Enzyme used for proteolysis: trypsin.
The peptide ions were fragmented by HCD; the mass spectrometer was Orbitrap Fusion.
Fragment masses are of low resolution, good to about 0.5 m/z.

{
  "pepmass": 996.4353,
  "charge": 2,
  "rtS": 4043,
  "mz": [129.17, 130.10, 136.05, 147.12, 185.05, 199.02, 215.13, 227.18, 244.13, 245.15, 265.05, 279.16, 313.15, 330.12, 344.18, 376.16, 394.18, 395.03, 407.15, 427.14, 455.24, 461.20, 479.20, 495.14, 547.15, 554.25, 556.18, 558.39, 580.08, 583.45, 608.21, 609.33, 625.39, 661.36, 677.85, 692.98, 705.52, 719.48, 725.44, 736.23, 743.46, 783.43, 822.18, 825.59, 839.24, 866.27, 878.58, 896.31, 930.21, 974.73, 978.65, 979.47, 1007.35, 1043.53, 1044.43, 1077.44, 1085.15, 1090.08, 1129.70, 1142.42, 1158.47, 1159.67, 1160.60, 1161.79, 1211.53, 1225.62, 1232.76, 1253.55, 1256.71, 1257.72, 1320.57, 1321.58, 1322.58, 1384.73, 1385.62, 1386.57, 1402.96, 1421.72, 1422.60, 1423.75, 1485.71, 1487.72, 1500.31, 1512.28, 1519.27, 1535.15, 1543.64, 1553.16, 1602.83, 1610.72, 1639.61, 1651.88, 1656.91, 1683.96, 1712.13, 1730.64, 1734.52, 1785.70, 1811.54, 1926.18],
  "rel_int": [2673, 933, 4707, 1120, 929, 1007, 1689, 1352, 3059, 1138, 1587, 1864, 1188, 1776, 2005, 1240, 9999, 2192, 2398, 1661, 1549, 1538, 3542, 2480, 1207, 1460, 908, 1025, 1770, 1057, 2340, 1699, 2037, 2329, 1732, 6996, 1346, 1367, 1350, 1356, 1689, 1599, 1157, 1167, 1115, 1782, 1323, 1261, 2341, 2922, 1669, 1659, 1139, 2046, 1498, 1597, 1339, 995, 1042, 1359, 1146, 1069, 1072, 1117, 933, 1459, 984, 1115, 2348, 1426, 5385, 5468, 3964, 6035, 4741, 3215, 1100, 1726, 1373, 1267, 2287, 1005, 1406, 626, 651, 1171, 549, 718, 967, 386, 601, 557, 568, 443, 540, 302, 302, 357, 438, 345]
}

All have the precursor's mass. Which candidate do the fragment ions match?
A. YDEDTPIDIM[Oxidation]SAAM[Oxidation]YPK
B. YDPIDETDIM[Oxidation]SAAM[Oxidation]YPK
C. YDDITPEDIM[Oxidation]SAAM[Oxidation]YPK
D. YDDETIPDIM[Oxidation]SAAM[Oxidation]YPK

YDDITPEDIM[Oxidation]SAAM[Oxidation]YPK, labeled C. The b and y ions that match come to 11 for A, 12 for B, 18 for C and 12 for D.

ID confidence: confident
Ion assignments:
129.17,y1-H2O
147.12,y1
227.18,y2-NH3
244.13,y2
279.16,b2
376.16,b3-H2O
394.18,b3
395.03,b3 13C
407.15,y3
479.20,a4
554.25,y4
608.21,b5
625.39,y5
692.98,y12²⁺
705.52,b6
743.46,y13²⁺
783.43,y7
930.21,y8
1043.53,y9
1158.47,y10
1384.73,y12
1385.62,y12 13C
1485.71,y13
1730.64,b15-H2O